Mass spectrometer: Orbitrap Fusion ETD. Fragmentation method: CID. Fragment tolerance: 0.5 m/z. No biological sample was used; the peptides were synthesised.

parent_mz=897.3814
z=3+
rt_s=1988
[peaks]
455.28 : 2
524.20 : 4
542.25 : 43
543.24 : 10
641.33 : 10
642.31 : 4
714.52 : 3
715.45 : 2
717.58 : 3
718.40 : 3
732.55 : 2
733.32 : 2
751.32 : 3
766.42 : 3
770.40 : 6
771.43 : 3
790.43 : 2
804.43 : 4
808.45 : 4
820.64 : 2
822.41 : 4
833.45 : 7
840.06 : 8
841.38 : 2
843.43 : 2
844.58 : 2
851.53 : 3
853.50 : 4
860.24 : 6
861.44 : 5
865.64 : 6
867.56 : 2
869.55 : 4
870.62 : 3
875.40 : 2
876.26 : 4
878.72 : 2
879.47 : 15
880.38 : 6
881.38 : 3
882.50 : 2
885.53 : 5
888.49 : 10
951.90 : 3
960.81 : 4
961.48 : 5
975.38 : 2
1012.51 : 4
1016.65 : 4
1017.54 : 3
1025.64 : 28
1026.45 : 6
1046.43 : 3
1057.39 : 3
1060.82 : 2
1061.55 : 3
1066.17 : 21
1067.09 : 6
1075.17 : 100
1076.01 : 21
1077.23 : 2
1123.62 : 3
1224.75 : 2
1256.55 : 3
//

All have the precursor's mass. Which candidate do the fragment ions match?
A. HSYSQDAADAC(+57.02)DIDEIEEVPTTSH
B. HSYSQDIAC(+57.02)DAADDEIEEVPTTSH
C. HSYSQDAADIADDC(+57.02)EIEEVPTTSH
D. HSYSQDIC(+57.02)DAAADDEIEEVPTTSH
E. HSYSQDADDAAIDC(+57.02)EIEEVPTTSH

A fits best. Compare the matched b and y ions: 19 for A, 13 for B, 15 for C, 13 for D and 12 for E.

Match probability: 90%
Peak assignments:
542.25: y5
543.24: y5 isotope
641.33: y6
642.31: y6 isotope
770.40: y7
771.43: y7 isotope
860.24: b8
975.38: b9
1012.51: y9
1025.64: b18^2+
1046.43: b10
1066.17: b19-H2O^2+
1075.17: b19^2+
1256.55: y11